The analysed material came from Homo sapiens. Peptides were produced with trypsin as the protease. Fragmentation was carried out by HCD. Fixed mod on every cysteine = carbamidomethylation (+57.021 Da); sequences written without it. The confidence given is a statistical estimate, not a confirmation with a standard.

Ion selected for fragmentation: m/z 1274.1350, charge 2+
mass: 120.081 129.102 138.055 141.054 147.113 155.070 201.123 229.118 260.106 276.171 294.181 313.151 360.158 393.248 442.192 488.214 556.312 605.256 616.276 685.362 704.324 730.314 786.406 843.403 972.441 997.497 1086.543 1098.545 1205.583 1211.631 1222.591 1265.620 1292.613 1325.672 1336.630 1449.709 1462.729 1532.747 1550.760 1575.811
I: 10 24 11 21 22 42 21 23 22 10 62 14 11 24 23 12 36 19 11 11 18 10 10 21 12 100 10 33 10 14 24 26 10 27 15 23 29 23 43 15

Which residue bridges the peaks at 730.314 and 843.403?
The separation is 113.089, consistent with leucine or isoleucine (L/I) at residue mass 113.084.

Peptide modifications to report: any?
No reportable modification.

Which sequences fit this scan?
DIMQQNLELHNLTPNTEYVFK - 0.99

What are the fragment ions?
147.113 (y1); 294.181 (y2); 393.248 (y3); 556.312 (y4); 786.406 (y6); 997.497 (y8); 1098.545 (y9); 1211.631 (y10); 1325.672 (y11); 1462.729 (y12); 1575.811 (y13); 229.118 (b2); 360.158 (b3); 488.214 (b4); 616.276 (b5); 730.314 (b6); 843.403 (b7); 972.441 (b8); 1222.591 (b10); 1336.630 (b11); 1449.709 (b12); 1550.760 (b13); 129.102 (y1-H2O); 276.171 (y2-H2O); 1532.747 (b13-H2O); 201.123 (a2); 1265.620 (precursor-NH3²⁺); 260.106 (internal-MQ); 313.151 (internal-TPN); 442.192 (internal-PNTE); 605.256 (internal-PNTEY); 704.324 (internal-PNTEYV); 120.081 (immonium F)

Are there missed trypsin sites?
No, none.